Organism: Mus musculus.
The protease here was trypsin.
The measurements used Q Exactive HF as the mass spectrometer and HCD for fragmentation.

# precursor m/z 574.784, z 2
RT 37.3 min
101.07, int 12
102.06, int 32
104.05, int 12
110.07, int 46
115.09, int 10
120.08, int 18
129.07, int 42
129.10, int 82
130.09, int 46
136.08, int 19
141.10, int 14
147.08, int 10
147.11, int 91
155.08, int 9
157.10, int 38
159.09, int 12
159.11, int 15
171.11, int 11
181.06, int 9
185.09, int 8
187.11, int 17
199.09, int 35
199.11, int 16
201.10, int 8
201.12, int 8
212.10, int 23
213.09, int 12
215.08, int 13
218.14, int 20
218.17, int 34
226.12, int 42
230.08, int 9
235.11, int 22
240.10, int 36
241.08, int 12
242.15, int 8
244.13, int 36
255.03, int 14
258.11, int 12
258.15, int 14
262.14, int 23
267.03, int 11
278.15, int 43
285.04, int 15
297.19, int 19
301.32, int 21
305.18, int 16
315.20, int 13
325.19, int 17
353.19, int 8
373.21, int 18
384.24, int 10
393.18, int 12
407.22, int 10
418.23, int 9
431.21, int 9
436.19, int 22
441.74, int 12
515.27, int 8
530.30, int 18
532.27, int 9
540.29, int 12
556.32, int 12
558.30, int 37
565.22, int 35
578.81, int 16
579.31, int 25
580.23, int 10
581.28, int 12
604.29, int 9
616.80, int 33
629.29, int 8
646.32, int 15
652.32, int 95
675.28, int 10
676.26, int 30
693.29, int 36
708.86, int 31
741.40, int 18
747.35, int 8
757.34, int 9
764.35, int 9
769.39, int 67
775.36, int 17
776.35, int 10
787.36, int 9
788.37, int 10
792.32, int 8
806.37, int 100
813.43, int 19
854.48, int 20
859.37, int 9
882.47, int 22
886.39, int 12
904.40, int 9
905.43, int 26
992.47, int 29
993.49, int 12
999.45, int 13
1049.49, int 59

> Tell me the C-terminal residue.
K = lysine.

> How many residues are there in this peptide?
A total of 11 residues.

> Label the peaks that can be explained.
806.37 y7 | 147.11 y1 | 129.10 a2 | 1049.49 y10 | 130.09 y1-NH3 | 226.12 b3-H2O | 157.10 b2 | 693.29 y6 | 244.13 b3 | 565.22 y5 | 102.06 Imm-E | 676.26 y6-NH3 | 992.47 y9 | 436.19 y4 | 325.19 b4-H2O | 258.15 y2-H2O | 101.07 Imm-Q | 675.28 y6-H2O

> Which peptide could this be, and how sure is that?
VGSVLQEGCEK
Assignment confidence: 99%
Likely co-fragmented peptide: RVQSSPNLLAAGRESQSPDSAK, charge 4, m/z 575.30; its peaks: 305.18 y3 | 384.24 b3 | 558.30 b5 | 604.29 y6 | 769.39 b7